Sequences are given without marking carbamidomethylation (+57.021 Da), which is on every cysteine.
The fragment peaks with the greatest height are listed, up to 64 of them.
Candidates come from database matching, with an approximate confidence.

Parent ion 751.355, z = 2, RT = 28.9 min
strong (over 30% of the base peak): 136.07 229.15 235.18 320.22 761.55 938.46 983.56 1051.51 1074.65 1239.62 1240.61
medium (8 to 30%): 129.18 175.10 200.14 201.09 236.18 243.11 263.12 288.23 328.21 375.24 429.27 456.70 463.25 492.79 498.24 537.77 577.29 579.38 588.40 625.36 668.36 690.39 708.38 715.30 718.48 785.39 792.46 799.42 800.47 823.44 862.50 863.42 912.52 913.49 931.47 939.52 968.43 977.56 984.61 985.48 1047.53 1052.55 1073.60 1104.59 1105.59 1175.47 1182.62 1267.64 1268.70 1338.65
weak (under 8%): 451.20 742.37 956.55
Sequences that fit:
- YVGMLDDEYQIR	almost certain
Molecular formula: C66H100N16O22S
Bond coverage: 10 of 11
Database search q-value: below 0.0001
Organism: Nitrosopumilus maritimus
Observed mass: 1500.695 Da
Residues the ladder does not order: Y9-Q10
Annotated peaks: 1239.62 y10; 1051.51 y8; 235.18 a2; 938.46 y7; 1240.61 y10 isotope; 320.22 b3; 263.12 b2; 823.44 y6; 939.52 y7 isotope; 1052.55 y8 isotope; 690.39 y5-H2O; 579.38 y4; 1182.62 y9; 175.10 y1; 708.38 y5; 288.23 y2; 1338.65 y11; 742.37 precursor-H2O++; 451.20 b4

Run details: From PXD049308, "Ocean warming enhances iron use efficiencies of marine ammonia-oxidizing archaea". In terms of species, the sample is from Nitrosopumilus maritimus SCM1. For digestion, trypsin was used. Spectra were acquired on Orbitrap Fusion. Fragment tolerance: 0.5 m/z.